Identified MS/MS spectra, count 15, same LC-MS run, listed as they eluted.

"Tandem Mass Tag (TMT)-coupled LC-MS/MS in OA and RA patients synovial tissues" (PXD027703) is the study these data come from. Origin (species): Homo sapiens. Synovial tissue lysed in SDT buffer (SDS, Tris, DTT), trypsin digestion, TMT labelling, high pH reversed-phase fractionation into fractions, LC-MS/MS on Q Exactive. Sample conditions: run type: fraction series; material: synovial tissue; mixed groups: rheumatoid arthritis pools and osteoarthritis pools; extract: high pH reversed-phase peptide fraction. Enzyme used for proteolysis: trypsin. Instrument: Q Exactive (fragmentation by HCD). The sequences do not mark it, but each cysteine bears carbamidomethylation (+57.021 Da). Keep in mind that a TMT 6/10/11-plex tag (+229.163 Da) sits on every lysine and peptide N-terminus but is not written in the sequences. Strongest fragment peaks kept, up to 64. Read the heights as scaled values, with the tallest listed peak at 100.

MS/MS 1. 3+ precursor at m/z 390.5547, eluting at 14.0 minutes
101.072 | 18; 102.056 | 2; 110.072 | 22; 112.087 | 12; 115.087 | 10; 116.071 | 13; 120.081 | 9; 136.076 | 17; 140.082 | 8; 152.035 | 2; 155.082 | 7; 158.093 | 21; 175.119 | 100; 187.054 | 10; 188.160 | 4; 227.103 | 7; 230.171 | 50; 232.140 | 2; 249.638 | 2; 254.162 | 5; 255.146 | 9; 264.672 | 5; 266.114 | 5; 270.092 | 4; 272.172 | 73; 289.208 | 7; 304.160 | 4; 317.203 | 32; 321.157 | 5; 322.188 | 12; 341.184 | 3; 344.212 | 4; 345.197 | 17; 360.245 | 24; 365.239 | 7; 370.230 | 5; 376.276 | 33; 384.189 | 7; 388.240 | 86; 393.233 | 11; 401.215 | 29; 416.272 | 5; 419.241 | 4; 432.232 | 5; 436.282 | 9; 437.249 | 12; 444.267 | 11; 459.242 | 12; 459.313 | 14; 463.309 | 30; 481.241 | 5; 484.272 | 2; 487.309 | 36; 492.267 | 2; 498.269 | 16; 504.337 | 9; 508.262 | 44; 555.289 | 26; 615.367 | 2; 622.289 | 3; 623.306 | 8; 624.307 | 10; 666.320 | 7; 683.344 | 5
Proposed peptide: SAVQGPPER (firm)
Bonds covered: 8 of 8
Residues the ladder does not order: none
What each peak is:
175.12 → y1
388.24 → b2
230.17 → cleaved tag
487.31 → b3
317.20 → b1
401.22 → y3
555.29 → y5
360.25 → a2
158.09 → y1-NH3
101.07 → Imm-Q
498.27 → y4
459.31 → a3
112.09 → Imm-R-NH3
289.21 → a1
384.19 → y3-NH3
227.10 → int PE
155.08 → int GP
666.32 → y6-NH3
481.24 → y4-NH3
683.34 → y6
370.23 → b2-H2O
304.16 → y2
249.64 → y4++
615.37 → b4
102.06 → Imm-E

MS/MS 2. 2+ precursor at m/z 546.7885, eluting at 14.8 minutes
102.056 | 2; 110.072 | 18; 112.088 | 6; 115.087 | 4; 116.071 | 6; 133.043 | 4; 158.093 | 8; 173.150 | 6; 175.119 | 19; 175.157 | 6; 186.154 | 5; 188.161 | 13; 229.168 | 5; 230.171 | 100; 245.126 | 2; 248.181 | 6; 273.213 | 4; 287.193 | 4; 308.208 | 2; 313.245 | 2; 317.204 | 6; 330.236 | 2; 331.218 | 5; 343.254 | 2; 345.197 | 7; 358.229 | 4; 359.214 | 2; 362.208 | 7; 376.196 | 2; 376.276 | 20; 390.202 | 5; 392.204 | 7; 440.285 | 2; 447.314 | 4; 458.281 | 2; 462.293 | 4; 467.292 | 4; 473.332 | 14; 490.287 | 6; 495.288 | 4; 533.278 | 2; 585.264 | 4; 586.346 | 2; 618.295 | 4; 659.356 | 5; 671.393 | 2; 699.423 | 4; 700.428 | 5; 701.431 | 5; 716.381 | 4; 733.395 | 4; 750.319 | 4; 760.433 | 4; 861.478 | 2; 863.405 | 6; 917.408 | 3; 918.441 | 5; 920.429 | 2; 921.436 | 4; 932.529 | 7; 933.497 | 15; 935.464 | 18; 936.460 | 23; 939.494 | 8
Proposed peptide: LQAECSR (good)
Bonds covered: 3 of 6
Residues the ladder does not order: Q2-E4, C5-S6
What each peak is:
230.17 → cleaved tag
175.12 → y1
158.09 → y1-NH3
112.09 → Imm-R-NH3
750.32 → y6
133.04 → Imm-C(cam)
245.13 → y2-NH3
343.25 → b1
102.06 → Imm-E
671.39 → b4

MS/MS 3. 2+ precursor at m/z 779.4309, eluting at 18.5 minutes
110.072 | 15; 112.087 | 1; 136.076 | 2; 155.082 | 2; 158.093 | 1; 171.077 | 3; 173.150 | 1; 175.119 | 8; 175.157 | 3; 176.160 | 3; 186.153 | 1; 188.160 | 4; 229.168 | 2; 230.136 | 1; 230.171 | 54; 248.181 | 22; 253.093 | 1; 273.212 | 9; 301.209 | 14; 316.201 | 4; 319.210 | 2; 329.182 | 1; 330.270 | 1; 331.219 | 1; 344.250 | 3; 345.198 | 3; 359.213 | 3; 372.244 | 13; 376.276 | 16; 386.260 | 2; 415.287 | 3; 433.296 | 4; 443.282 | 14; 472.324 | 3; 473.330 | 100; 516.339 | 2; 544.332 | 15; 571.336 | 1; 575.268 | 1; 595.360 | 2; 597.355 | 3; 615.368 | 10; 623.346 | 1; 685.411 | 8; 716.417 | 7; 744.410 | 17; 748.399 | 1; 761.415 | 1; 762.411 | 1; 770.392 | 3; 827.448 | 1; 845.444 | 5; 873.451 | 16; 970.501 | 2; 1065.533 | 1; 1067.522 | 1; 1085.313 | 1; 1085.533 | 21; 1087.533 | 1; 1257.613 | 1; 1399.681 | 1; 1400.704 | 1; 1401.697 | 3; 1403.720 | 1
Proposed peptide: AAATAEEPDPK (firm)
Bonds covered: 10 of 10
Residues the ladder does not order: none
What each peak is:
473.33 → y2
230.17 → cleaved tag
1085.53 → b9
744.41 → b6
873.45 → b7
376.28 → y1
544.33 → b4
443.28 → b3
301.21 → b1
372.24 → b2
615.37 → b5
273.21 → a1
685.41 → y4
716.42 → a6
344.25 → a2
415.29 → a3
597.36 → b5-H2O
516.34 → a4
970.50 → b8
1067.52 → b9-H2O

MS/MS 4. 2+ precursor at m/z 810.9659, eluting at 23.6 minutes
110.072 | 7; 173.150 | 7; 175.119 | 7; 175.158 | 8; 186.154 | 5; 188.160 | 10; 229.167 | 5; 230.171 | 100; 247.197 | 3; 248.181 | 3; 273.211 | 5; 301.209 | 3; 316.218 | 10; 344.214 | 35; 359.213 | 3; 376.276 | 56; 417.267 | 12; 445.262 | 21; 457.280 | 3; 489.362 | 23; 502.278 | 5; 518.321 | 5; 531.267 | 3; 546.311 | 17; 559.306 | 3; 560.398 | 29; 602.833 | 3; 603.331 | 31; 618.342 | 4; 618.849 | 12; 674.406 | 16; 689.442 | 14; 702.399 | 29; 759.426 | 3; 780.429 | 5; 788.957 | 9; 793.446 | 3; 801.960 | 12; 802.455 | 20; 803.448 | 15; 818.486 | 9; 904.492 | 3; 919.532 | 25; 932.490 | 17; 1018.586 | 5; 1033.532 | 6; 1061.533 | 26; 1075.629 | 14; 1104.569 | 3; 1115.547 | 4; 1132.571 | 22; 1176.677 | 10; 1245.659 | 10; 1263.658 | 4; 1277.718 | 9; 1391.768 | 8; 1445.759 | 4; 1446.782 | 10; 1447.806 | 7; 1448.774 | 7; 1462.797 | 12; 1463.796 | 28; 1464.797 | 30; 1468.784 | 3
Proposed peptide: NTTGVTEEALK (firm)
Bonds covered: 10 of 10
Residues the ladder does not order: none
What each peak is:
230.17 → cleaved tag
376.28 → y1
344.21 → b1
603.33 → b4
560.40 → y3
702.40 → b5
1061.53 → b8
919.53 → y6
489.36 → y2
1132.57 → b9
445.26 → b2
802.46 → precursor-NH3++
546.31 → b3
932.49 → b7
674.41 → a5
803.45 → b6
689.44 → y4
1075.63 → y8
417.27 → a2
801.96 → precursor-H2O++
316.22 → a1
1176.68 → y9
1245.66 → b10
1277.72 → y10
818.49 → y5
1033.53 → a8
1115.55 → b9-NH3
904.49 → a7
1104.57 → a9

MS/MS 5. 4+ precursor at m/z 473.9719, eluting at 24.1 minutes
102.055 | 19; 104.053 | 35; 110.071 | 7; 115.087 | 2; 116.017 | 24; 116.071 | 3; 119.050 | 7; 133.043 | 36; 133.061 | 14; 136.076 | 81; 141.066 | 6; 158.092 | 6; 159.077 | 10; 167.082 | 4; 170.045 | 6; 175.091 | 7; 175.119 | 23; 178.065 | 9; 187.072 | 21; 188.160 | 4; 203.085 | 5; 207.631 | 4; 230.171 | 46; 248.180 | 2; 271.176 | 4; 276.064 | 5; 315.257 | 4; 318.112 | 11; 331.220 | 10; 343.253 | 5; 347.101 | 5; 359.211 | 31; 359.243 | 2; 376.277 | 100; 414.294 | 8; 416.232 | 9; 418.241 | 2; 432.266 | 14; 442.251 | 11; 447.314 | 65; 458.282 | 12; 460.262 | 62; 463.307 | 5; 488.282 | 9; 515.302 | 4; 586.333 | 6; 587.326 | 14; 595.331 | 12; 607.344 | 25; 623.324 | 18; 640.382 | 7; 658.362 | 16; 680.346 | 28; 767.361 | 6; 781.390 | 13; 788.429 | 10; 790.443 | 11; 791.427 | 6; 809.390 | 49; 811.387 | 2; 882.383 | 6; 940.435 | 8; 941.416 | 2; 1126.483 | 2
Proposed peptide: ETYGEMADCCAK (firm)
Bonds covered: 10 of 11
Residues the ladder does not order: A7-D8
What each peak is:
376.28 → y1
136.08 → Imm-Y
447.31 → y2
460.26 → b2
809.39 → b5
230.17 → cleaved tag
133.04 → Imm-C(cam)
104.05 → Imm-M
359.21 → b1
680.35 → b4
607.34 → y3
187.07 → int GE
102.06 → Imm-E
623.32 → b3
432.27 → a2
781.39 → a5
595.33 → a3
318.11 → int GEM
442.25 → b2-H2O
159.08 → int GE-CO
331.22 → a1
940.44 → b6
175.09 → int MA-CO
276.06 → int DC
347.10 → int ADC
203.09 → int MA
1126.48 → b8

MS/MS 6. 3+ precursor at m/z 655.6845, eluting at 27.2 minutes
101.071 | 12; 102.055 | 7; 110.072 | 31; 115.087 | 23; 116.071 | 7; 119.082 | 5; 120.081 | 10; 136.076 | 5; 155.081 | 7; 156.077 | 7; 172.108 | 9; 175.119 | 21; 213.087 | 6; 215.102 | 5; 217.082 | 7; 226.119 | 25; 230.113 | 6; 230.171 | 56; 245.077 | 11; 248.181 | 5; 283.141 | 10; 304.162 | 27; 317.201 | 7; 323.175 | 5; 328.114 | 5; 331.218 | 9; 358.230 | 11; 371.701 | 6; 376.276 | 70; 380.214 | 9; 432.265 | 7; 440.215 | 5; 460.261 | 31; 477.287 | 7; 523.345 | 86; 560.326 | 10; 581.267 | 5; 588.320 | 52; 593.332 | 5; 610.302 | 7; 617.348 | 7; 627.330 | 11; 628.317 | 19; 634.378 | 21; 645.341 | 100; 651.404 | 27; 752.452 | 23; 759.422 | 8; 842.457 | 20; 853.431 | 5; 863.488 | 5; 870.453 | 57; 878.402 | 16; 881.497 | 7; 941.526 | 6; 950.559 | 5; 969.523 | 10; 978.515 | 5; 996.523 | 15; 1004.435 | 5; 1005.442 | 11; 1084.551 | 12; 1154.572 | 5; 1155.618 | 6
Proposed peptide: TEQGPQVDETQFK (firm)
Bonds covered: 11 of 12
Residues the ladder does not order: P5-Q6
What each peak is:
645.34 → b4
523.35 → y2
376.28 → y1
870.45 → b6
230.17 → cleaved tag
588.32 → b3
460.26 → b2
651.40 → y3
226.12 → int PQ
752.45 → y4
634.38 → y3-NH3
842.46 → a6
628.32 → b4-NH3
996.52 → y6
1084.55 → b8
101.07 → Imm-Q
627.33 → b4-H2O
245.08 → int DE
560.33 → a3
283.14 → int QGP
969.52 → b7
120.08 → Imm-F
331.22 → b1
155.08 → int GP
102.06 → Imm-E
881.50 → y5
617.35 → a4
432.27 → a2
217.08 → int DE-CO
230.11 → int TQ
941.53 → a7
863.49 → y5-H2O
440.22 → int PQVD
853.43 → b6-NH3
215.10 → int VD
978.52 → y6-H2O

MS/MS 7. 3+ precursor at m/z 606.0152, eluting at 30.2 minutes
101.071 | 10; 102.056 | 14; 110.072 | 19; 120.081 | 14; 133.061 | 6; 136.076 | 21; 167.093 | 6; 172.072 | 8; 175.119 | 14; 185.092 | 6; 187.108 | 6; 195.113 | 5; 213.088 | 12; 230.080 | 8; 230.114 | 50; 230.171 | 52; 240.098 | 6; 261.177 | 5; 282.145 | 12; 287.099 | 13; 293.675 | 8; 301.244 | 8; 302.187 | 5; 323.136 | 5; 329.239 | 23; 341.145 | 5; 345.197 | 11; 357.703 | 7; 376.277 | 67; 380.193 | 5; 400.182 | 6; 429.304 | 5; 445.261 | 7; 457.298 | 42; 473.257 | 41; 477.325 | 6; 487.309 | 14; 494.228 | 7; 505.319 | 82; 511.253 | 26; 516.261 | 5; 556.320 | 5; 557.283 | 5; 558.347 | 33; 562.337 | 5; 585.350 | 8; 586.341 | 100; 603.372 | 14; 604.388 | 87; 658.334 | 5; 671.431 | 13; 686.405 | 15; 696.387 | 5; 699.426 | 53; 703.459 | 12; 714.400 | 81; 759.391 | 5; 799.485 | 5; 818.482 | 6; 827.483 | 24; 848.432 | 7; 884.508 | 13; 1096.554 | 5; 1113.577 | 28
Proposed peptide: VQEQLGNDVVEK (firm)
Bonds covered: 11 of 11
Residues the ladder does not order: none
What each peak is:
586.34 → b3
604.39 → y3
505.32 → y2
714.40 → b4
376.28 → y1
230.17 → cleaved tag
457.30 → b2
558.35 → a3
1113.58 → b8
827.48 → b5
329.24 → b1
686.41 → a4
102.06 → Imm-E
487.31 → y2-H2O
287.10 → int GND
884.51 → b6
703.46 → y4
101.07 → Imm-Q
230.08 → int ND
301.24 → a1
172.07 → int GN
400.18 → int LGND
818.48 → y5
429.30 → a2
696.39 → b4-H2O
1096.55 → b8-NH3
799.49 → a5

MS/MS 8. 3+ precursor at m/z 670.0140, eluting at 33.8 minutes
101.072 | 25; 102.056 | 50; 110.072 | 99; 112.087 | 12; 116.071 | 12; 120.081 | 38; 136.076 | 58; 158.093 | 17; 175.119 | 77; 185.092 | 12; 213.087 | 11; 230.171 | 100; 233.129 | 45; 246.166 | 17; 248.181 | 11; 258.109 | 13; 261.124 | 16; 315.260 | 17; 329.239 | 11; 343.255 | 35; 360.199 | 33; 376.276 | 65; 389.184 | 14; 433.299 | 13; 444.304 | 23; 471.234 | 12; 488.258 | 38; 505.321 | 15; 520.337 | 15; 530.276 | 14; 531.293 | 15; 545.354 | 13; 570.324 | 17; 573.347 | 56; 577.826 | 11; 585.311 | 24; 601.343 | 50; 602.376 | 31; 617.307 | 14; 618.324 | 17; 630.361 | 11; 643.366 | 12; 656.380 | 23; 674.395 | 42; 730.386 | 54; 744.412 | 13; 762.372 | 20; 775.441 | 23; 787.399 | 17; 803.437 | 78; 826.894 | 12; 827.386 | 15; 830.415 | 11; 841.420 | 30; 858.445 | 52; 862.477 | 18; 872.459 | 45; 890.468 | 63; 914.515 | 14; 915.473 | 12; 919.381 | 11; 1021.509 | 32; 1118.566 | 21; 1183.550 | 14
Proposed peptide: ITETESPYQELQGQR (firm)
Bonds covered: 13 of 14
Residues the ladder does not order: G13-Q14
What each peak is:
230.17 → cleaved tag
803.44 → b5
175.12 → y1
890.47 → b6
136.08 → Imm-Y
573.35 → b3
730.39 → y6
858.45 → y7
601.34 → y5
102.06 → Imm-E
233.13 → int PY-CO
872.46 → b6-H2O
674.40 → b4
488.26 → y4
343.26 → b1
360.20 → y3
1021.51 → y8
841.42 → y7-NH3
101.07 → Imm-Q
444.30 → b2
775.44 → a5
656.38 → b4-H2O
1118.57 → y9
862.48 → a6
158.09 → y1-NH3
315.26 → a1
261.12 → int PY
389.18 → int PYQ
258.11 → int QE
545.35 → a3
185.09 → int SP
112.09 → Imm-R-NH3
471.23 → y4-NH3

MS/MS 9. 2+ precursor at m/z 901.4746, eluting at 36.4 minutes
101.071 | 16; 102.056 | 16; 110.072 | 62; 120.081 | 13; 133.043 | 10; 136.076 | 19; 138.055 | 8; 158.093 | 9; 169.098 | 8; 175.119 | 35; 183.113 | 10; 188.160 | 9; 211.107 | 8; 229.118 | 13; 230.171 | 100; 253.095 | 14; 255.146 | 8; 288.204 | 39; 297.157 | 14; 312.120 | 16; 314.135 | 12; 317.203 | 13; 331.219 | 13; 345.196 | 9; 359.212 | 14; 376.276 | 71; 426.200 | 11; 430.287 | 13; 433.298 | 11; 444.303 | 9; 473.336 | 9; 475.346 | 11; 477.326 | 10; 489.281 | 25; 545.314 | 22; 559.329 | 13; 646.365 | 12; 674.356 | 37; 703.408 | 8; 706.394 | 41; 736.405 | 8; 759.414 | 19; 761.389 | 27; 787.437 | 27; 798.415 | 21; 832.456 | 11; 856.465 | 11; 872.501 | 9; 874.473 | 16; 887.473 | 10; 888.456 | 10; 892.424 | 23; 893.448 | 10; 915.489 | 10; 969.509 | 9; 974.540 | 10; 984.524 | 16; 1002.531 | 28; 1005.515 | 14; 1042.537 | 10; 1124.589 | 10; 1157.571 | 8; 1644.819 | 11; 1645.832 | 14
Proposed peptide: EISVNDLNESSIPR (good)
Bonds covered: 4 of 13
Residues the ladder does not order: I2-S3, V4-D6, L7-P13
What each peak is:
230.17 → cleaved tag
175.12 → y1
102.06 → Imm-E
359.21 → b1
331.22 → a1
559.33 → b3
887.47 → b6
915.49 → y8
444.30 → a2
158.09 → y1-NH3
255.15 → y2-NH3

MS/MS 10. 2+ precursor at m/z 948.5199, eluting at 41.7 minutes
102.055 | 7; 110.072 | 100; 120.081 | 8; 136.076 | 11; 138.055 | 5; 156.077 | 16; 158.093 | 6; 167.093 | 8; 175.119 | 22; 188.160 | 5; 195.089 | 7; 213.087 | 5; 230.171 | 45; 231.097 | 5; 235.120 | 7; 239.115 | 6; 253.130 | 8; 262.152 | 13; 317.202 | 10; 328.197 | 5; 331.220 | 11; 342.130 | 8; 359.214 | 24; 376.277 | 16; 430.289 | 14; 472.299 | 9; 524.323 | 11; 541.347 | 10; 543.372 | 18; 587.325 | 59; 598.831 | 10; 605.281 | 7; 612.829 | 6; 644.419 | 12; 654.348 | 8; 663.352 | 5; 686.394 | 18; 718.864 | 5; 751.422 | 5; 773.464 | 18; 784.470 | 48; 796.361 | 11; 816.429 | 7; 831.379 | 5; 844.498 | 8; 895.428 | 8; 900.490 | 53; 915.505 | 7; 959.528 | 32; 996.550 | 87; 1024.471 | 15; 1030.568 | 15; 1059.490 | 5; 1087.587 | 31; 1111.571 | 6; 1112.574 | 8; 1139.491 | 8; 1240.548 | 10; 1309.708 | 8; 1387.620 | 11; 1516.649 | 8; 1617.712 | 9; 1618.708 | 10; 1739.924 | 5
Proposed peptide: ELDVVDPDGSVPVGLR (firm)
Bonds covered: 9 of 15
Residues the ladder does not order: P7-D8, G9-V11, P12-L15
What each peak is:
996.55 → y10
587.33 → b3
900.49 → b6
784.47 → y8
230.17 → cleaved tag
359.21 → b1
175.12 → y1
686.39 → b4
524.32 → y5-NH3
331.22 → a1
541.35 → y5
472.30 → b2
1309.71 → y13
1112.57 → b8
102.06 → Imm-E
158.09 → y1-NH3
1111.57 → y11
328.20 → y3-NH3

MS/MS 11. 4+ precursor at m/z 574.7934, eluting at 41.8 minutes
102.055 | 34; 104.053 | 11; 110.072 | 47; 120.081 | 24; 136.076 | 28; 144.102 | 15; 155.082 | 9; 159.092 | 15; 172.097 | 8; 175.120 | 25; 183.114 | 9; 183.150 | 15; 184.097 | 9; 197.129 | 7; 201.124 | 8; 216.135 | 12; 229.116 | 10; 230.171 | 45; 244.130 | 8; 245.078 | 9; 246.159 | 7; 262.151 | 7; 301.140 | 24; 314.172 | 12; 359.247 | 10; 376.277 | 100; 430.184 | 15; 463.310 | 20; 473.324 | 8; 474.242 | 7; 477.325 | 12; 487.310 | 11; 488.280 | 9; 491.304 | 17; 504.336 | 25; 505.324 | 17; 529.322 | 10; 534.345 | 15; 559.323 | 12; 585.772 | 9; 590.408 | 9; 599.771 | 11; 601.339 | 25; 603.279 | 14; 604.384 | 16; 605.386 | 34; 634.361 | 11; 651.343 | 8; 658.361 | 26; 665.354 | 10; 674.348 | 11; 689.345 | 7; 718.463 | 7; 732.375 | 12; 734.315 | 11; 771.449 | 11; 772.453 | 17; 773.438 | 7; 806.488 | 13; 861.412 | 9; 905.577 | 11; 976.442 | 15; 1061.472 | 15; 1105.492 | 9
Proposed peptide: SEEWADNHLPLTDAELAR (good)
Bonds covered: 7 of 17
Residues the ladder does not order: S1-N7, L9-T12, E15-L16
What each peak is:
110.07 → Imm-H
230.17 → cleaved tag
102.06 → Imm-E
175.12 → y1
159.09 → Imm-W
1061.47 → b7
559.32 → y5
599.77 → b8++
674.35 → y6
488.28 → y4
246.16 → y2

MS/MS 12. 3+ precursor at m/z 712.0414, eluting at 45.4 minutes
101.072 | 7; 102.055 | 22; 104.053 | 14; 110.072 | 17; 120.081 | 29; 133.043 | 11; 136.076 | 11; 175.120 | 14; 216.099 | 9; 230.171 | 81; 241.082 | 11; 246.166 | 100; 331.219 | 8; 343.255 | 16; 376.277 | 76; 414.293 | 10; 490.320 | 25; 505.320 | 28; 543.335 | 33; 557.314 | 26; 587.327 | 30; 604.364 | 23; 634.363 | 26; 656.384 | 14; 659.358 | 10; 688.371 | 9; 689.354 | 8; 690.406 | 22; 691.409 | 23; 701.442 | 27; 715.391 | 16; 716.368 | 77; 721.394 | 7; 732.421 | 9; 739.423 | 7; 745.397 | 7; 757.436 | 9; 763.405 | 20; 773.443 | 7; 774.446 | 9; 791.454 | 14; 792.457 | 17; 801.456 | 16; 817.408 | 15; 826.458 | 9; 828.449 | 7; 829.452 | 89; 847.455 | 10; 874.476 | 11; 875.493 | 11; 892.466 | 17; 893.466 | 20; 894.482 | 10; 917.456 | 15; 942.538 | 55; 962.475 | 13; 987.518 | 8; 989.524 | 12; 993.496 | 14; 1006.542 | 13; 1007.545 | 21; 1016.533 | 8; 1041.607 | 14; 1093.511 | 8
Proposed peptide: LEDEILVMDDQNNK (firm)
Bonds covered: 12 of 13
Residues the ladder does not order: E2-D3
What each peak is:
829.45 → b5
230.17 → cleaved tag
716.37 → b4
376.28 → y1
942.54 → b6
587.33 → b3
490.32 → y2
604.36 → y3
102.06 → Imm-E
801.46 → a5
343.26 → b1
715.39 → y4-NH3
104.05 → Imm-M
1041.61 → b7
962.48 → y6
847.46 → y5
732.42 → y4
688.37 → a4
1093.51 → y7
101.07 → Imm-Q

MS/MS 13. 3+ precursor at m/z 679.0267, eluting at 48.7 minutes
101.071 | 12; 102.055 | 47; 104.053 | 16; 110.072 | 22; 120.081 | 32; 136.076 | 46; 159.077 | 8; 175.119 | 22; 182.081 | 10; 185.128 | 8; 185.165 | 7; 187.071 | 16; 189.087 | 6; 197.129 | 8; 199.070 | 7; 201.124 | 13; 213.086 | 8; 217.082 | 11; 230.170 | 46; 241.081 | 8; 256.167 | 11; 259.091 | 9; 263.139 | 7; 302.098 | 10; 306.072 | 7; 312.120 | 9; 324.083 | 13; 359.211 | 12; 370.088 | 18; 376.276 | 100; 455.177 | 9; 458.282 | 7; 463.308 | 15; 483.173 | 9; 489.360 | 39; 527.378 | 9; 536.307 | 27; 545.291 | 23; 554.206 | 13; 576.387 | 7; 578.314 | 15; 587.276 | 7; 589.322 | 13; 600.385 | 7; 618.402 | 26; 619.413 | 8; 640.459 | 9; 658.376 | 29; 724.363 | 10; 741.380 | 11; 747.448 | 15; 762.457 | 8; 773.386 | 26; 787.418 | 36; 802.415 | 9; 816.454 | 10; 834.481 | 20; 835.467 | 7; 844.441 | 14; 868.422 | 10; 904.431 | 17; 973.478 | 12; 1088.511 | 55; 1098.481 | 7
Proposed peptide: EWLEGEDLSEELK (firm)
Bonds covered: 12 of 12
Residues the ladder does not order: none
What each peak is:
376.28 → y1
1088.51 → b7
102.06 → Imm-E
230.17 → cleaved tag
489.36 → y2
787.42 → b4
658.38 → b3
618.40 → y3
545.29 → b2
834.48 → y5
747.45 → y4
844.44 → b5
359.21 → b1
973.48 → b6
302.10 → int GED

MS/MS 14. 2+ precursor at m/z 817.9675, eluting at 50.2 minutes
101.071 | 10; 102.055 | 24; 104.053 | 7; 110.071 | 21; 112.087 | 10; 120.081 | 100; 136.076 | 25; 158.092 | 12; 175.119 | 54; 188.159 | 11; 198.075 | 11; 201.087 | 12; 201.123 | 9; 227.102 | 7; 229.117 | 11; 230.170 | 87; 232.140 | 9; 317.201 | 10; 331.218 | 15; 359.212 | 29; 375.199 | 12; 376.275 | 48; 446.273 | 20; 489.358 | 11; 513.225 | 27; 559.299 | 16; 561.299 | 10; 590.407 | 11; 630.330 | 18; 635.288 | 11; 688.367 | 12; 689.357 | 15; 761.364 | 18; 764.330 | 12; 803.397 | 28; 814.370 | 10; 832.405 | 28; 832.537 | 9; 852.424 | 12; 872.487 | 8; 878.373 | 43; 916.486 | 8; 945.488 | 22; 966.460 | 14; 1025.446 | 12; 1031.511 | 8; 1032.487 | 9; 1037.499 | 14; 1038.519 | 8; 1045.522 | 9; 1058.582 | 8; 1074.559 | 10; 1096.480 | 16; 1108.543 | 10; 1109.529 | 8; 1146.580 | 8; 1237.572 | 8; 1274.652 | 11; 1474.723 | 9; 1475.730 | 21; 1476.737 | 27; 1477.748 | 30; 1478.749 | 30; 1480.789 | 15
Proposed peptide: SLEEDLETLK (good)
Bonds covered: 7 of 9
Residues the ladder does not order: L2-E4
What each peak is:
230.17 → cleaved tag
376.28 → y1
803.40 → b5
102.06 → Imm-E
688.37 → b4
590.41 → y3
489.36 → y2
317.20 → b1
1045.52 → b7
832.54 → y5
1146.58 → b8
916.49 → b6
1058.58 → y7-H2O
Likely also present: EAEAMALLAEAER, charge 2, m/z 816.93; its peaks: y1 175.12, y3 375.20, b4 630.33, b5 761.36, b6 832.41, y8 872.49, b7 945.49, y10 1074.56

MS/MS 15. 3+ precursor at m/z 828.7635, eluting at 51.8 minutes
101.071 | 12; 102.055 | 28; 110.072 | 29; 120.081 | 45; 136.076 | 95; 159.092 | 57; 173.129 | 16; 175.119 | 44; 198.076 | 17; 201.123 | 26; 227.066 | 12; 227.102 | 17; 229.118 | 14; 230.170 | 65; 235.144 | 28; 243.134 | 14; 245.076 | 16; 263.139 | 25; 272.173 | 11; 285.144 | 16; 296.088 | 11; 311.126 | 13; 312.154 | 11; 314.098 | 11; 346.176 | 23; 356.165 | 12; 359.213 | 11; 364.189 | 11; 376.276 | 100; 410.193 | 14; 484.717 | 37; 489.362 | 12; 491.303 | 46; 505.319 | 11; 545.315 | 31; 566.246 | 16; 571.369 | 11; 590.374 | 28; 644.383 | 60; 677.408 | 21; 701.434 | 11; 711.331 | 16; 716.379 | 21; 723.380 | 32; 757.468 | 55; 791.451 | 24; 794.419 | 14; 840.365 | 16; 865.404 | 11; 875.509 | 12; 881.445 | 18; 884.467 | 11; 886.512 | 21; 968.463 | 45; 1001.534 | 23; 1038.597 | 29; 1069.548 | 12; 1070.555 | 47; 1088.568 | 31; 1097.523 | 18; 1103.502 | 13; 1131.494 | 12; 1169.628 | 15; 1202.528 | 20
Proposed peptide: ISDVIEDSVVEDYNSVDK (firm)
Bonds covered: 12 of 17
Residues the ladder does not order: I1-D3, V9-E11, D12-Y13
What each peak is:
376.28 → y1
136.08 → Imm-Y
230.17 → cleaved tag
644.38 → b4
757.47 → b5
1070.56 → b8-H2O
491.30 → y2
545.32 → b3
1088.57 → b8
102.06 → Imm-E
590.37 → y3
791.45 → y5
1001.53 → b7
886.51 → b6
677.41 → y4
1169.63 → b9-H2O
1069.55 → y7